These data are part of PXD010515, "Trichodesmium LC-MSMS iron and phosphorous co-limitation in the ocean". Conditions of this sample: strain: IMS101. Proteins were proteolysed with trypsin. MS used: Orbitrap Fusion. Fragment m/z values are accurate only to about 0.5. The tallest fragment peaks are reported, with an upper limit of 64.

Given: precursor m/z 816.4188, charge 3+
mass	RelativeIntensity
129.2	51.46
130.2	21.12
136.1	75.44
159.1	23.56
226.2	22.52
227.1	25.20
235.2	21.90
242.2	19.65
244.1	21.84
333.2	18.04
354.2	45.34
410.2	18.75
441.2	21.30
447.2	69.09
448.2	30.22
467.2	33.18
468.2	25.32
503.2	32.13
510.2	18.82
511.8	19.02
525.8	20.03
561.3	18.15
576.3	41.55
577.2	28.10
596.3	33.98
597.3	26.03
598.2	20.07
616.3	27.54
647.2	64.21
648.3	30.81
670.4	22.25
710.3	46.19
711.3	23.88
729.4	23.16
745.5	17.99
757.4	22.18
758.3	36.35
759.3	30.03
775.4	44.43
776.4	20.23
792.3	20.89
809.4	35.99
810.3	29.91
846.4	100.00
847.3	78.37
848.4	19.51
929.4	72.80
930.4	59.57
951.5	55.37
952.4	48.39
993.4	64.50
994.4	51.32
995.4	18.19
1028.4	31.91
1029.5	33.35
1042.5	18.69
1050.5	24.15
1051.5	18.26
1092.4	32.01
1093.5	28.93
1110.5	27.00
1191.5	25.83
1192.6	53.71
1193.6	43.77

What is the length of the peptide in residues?
22 residues in total.

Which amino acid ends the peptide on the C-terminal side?
Residue: lysine (K).

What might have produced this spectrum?
LKPQQIENVAAYVM(+15.99)AQAEGGWK
Estimated confidence: secure

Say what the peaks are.
333.2	y2
447.2	y4
576.3	y5
647.2	y6
775.4	y7
846.4	y8
993.4	y9
1092.4	y10
242.2	b2
467.2	b4
951.5	b8
1050.5	b9
525.8	b9(2+)
561.3	b10(2+)
1192.6	b11
1029.5	b19(2+)
757.4	y7-H2O
792.3	b14-H2O(2+)
136.1	imm Y
159.1	imm W
648.3	y6 isotope
776.4	y7 isotope
994.4	y9 isotope
1051.5	b9 isotope
1193.6	b11 isotope